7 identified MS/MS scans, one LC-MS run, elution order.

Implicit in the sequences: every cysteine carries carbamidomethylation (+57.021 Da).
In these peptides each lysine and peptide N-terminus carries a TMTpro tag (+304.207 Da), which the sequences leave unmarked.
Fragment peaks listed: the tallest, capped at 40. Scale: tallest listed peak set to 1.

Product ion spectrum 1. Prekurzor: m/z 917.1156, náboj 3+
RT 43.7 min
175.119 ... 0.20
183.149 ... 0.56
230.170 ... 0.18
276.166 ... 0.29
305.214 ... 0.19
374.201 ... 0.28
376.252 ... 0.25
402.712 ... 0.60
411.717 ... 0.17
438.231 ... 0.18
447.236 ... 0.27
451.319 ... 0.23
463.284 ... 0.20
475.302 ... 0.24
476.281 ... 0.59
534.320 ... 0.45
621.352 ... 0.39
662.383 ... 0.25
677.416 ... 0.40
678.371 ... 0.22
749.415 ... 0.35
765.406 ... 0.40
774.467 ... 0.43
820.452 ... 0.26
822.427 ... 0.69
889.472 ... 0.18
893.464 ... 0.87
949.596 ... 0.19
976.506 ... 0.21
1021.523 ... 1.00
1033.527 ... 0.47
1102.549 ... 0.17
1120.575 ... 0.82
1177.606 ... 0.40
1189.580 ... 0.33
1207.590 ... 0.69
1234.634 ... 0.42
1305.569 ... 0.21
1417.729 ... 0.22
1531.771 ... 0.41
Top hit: ASASGSGAQVGGPISSGSS[Phospho]ASSVTVTR
Reliability: 0.90
Next best: ASASGSGAQVGGPISSGS[Phospho]SASSVTVTR (prob. 0.10)
Too few site-determining ions to place the modification firmly.
Intensity explained: 66%; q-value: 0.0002
What each peak is (first sequence): y(1) (175.119), y(2) (276.166), whole tag (305.214), b(1) (376.252), b(2) (463.284), y(4) (476.281), b(3) (534.320), b(4) (621.352), y(6) (662.383), b(5) (678.371), y(7) (749.415), b(6) (765.406), y(8) (820.452), b(7) (822.427), y(9)-H3PO4 (889.472), b(8) (893.464), y(10)-H3PO4 (976.506), b(9) (1021.523), y(11)-H3PO4 (1033.527), b(11) (1177.606), y(13)-H3PO4 (1207.590), b(12) (1234.634), y(13) (1305.569), y(15)-H3PO4 (1417.729), y(17)-H3PO4 (1531.771)

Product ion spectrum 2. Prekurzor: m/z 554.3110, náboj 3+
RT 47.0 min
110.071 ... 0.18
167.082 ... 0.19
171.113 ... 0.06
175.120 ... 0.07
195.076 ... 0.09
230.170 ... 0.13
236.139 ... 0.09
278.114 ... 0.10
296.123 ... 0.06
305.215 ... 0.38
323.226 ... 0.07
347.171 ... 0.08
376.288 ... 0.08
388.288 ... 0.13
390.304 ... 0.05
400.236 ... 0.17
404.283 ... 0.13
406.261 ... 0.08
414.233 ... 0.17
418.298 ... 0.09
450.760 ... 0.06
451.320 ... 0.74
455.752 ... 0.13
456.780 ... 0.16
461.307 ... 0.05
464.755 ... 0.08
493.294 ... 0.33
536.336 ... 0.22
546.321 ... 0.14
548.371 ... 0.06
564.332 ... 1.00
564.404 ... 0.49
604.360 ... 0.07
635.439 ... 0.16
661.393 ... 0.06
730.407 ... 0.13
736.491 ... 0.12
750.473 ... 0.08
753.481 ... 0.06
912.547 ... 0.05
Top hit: TSAPS[Phospho]PTALK
Reliability: 0.99
Next best: none in contention
Intensity explained: 59%; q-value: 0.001
What each peak is: whole tag (305.215), b(1) (406.261), y(1) (451.320), b(2) (493.294), a(3) (536.336), b(3)-H2O (546.321), b(3) (564.332), y(2) (564.404), y(3) (635.439), b(4) (661.393), b(5)-H3PO4 (730.407), y(4) (736.491)

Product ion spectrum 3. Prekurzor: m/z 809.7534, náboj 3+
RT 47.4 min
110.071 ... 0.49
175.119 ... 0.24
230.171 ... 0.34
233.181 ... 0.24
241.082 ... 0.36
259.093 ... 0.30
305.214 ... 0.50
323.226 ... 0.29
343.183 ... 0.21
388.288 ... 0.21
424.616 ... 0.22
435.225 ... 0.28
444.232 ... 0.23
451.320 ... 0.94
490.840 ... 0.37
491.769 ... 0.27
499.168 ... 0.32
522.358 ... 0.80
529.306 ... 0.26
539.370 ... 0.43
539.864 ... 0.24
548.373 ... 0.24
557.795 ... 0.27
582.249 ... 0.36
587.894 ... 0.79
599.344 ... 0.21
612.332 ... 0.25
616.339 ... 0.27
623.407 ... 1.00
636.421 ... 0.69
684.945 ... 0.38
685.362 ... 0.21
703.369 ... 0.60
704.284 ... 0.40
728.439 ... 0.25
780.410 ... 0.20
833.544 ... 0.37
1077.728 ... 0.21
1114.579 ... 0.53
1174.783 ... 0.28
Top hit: SHSSPSLNPDTS[Phospho]PITAK
Reliability: 0.85
Next best: SHSSPSLNPDT[Phospho]SPITAK (prob. 0.10)
Too few site-determining ions to place the modification firmly.
Intensity explained: 48%; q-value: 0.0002
What each peak is (first sequence): H immonium (110.071), whole tag (305.214), b(4)-H2O++ (343.183), b(6)-H2O++ (435.225), b(6)++ (444.232), y(1) (451.320), b(7)-H2O++ (491.769), y(2) (522.358), b(2) (529.306), b(8)++ (557.795), b(3) (616.339), y(3) (623.407), b(4)-H2O (685.362), b(4) (703.369), y(5) (833.544), b(8) (1114.579)

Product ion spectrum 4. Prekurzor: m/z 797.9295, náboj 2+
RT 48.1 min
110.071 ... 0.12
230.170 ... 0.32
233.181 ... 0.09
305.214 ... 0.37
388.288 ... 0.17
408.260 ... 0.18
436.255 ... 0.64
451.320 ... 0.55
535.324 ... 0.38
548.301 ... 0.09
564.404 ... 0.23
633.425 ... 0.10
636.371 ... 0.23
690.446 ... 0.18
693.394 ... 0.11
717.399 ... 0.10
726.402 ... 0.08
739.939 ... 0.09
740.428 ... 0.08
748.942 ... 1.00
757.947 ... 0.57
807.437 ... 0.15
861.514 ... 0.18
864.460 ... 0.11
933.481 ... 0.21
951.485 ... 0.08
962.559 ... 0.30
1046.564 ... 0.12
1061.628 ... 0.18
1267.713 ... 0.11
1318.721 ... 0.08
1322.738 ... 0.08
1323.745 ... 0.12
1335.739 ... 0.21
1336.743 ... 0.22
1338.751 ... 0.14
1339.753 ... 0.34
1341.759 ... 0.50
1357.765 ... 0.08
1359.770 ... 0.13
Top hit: MVTGNGS[Phospho]LK
Reliability: 0.99
Next best: none in contention
Intensity explained: 58%; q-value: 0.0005
What each peak is: whole tag (305.214), a(1) (408.260), b(1) (436.255), y(1) (451.320), b(2) (535.324), y(2) (564.404), y(3)-H3PO4 (633.425), b(3) (636.371), y(4)-H3PO4 (690.446), b(4) (693.394), precursor-H3PO4++ (748.942), b(5) (807.437), y(6)-H3PO4 (861.514), b(6) (864.460), b(7)-H3PO4 (933.481), y(7)-H3PO4 (962.559), b(8)-H3PO4 (1046.564), y(8)-H3PO4 (1061.628)

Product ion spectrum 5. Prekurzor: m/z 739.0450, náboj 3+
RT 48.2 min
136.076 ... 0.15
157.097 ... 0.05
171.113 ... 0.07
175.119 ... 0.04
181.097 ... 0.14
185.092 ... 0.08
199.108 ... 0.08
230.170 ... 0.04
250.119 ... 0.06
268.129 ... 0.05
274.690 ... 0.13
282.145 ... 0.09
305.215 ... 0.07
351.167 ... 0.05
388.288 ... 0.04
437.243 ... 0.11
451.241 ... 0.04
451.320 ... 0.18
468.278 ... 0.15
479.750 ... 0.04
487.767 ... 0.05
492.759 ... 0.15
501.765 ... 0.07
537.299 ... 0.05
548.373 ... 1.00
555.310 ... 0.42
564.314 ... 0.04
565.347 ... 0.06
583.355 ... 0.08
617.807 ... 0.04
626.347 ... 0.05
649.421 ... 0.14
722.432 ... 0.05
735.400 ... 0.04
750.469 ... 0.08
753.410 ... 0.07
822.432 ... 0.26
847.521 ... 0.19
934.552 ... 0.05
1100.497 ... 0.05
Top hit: YSPTS[Phospho]PTYSPTTPK
Reliability: 0.95
Next best: none in contention
Intensity explained: 75%
What each peak is: Y immonium (136.076), int. SP-CO (157.097), int. PT-CO (171.113), int. PT-H2O (181.097), int. SP (185.092), int. PT (199.108), y(2)++ (274.690), whole tag (305.215), y(1) (451.320), b(1) (468.278), b(2)-H2O (537.299), y(2) (548.373), b(2) (555.310), y(3) (649.421), b(4)-H2O (735.400), y(4) (750.469), b(4) (753.410), b(5)-H3PO4 (822.432), y(5) (847.521), y(6) (934.552), b(7)-H2O (1100.497)

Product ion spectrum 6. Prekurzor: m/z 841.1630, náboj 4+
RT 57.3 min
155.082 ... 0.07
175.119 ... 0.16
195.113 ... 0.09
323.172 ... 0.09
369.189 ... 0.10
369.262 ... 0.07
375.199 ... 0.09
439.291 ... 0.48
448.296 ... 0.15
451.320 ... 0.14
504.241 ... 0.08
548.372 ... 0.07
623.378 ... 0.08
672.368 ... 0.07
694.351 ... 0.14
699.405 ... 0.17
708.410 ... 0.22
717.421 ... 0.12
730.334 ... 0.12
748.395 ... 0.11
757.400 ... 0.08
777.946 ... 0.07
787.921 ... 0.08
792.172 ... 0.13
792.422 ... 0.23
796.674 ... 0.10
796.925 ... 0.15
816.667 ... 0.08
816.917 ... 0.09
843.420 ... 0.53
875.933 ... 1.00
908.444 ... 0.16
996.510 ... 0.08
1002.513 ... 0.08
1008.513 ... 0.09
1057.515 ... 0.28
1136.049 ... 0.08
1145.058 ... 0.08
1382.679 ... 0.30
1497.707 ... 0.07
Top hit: KAS[Phospho]PEAAST[Phospho]PRDPIDVDLPEEAER
Reliability: 0.90
Next best: KAS[Phospho]PEAAS[Phospho]TPRDPIDVDLPEEAER (prob. 0.05)
Too few site-determining ions to place the modification firmly.
Intensity explained: 61%
What each peak is (first sequence): y(1) (175.119), int. PRD (369.189), b(1)++ (369.262), y(3) (375.199), b(3)-H3PO4++ (439.291), y(4) (504.241), b(7)-H3PO4++ (623.378), b(7)++ (672.368), int. PRDPID (694.351), y(6) (730.334), b(9)-H3PO4++ (757.400), precursor-H3PO4++++ (816.667), precursor-H3PO4++++ isotope (816.917), y(7) (843.420), y(15)++ (875.933), y(9) (1057.515), y(21)-H3PO4++ (1145.058), y(12) (1382.679), y(13) (1497.707)

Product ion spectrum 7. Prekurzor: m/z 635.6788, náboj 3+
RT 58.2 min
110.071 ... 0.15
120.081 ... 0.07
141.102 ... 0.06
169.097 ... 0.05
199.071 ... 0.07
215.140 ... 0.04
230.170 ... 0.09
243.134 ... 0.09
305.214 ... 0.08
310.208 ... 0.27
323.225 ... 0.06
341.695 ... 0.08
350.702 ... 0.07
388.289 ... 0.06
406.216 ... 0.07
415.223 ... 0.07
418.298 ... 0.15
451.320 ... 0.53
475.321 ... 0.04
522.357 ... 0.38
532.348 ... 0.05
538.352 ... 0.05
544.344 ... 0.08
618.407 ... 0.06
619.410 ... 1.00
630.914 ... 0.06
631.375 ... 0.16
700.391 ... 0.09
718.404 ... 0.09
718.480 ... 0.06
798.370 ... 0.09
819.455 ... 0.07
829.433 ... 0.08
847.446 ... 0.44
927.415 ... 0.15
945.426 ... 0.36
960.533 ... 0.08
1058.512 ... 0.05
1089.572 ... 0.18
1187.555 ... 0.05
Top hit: LGS[Phospho]SSEIEVPAK
Reliability: 0.85
Next best: LGSS[Phospho]SEIEVPAK (prob. 0.15)
Too few site-determining ions to place the modification firmly.
Intensity explained: 78%; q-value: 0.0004
What each peak is (first sequence): int. PA-CO (141.102), int. PA (169.097), int. EI-CO (215.140), int. EI (243.134), whole tag (305.214), y(3)++ (310.208), b(1) (418.298), y(1) (451.320), b(2) (475.321), y(2) (522.357), b(3)-H3PO4 (544.344), y(3) (619.410), b(4)-H3PO4 (631.375), b(5)-H3PO4 (718.404), y(4) (718.480), b(5)-H2O (798.370), b(6)-H3PO4 (847.446), b(6)-H2O (927.415), b(6) (945.426), b(7)-H3PO4 (960.533), b(7) (1058.512), b(8)-H3PO4 (1089.572), b(8) (1187.555)

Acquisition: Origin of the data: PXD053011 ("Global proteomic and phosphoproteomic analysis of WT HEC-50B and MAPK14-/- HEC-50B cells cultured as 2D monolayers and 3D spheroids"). The material is from Homo sapiens. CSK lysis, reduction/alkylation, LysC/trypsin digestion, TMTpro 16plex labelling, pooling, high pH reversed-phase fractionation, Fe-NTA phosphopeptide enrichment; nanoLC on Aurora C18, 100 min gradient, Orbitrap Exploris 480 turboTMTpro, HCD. Sample details: strain: HEC-50B; material: cells; time: 12 days culture; extract: phosphopeptides (Fe-NTA enrichment); mixed conditions: wild type and MAPK14 knockout, 2D monolayer and 3D spheroid; fraction: 1. The sample was digested using trypsin. Peptides were fragmented with HCD and the spectra were recorded on Orbitrap Exploris 480.